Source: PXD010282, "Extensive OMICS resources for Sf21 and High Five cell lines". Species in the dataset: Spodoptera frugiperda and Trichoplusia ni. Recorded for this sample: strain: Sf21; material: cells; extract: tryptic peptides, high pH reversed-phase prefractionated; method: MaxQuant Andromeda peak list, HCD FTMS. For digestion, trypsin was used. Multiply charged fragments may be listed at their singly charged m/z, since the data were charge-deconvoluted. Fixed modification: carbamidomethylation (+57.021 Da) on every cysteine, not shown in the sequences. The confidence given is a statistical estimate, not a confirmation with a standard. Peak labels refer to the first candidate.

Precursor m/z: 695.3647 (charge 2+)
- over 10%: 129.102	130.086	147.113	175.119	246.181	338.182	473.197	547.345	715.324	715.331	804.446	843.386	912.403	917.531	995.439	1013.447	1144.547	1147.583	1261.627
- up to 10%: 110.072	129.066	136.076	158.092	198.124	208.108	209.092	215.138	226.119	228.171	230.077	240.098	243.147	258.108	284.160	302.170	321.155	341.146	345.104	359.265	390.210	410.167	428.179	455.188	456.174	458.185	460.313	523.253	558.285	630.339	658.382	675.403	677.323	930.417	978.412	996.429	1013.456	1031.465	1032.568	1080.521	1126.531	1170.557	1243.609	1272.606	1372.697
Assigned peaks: 147.113 (y1 +K) | 246.181 (y2 +V) | 359.265 (y3 +L) | 460.313 (y4 +T) | 547.345 (y5 +S) | 675.403 (y6 +Q) | 804.446 (y7 +E) | 917.531 (y8 +I) | 1147.583 (y10 +DD) | 1261.627 (y11 +N) | 243.147 (b2 +KN) | 473.197 (b4 +DD) | 715.324 (b6 +IE) | 843.386 (b7 +Q) | 930.417 (b8 +S) | 1031.465 (b9 +T) | 1144.547 (b10 +L) | 1243.609 (b11 +V) | 129.102 (y1-H2O) | 130.086 (y1-NH3) | 228.171 (y2-H2O) | 658.382 (y6-NH3) | 226.119 (b2-NH3) | 341.146 (b3-NH3) | 455.188 (b4-H2O) | 456.174 (b4-NH3) | 912.403 (b8-H2O) | 1013.456 (b9-H2O) | 1126.531 (b10-H2O) | 215.138 (internal TL) | 230.077 (internal ND) | 240.098 (internal EQ-H2O) | 258.108 (internal EQ) | 284.160 (internal STL-H2O) | 302.170 (internal STL) | 345.104 (internal NDD) | 458.185 (internal NDDI)
First choice: KNDDIEQSTLVK, firm, 99%
Mods: none
Formula: C58H100N16O23
Precursor error: +0.1 ppm
Explained intensity: 72%
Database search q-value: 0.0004
Precursor neutral mass: 1388.715 Da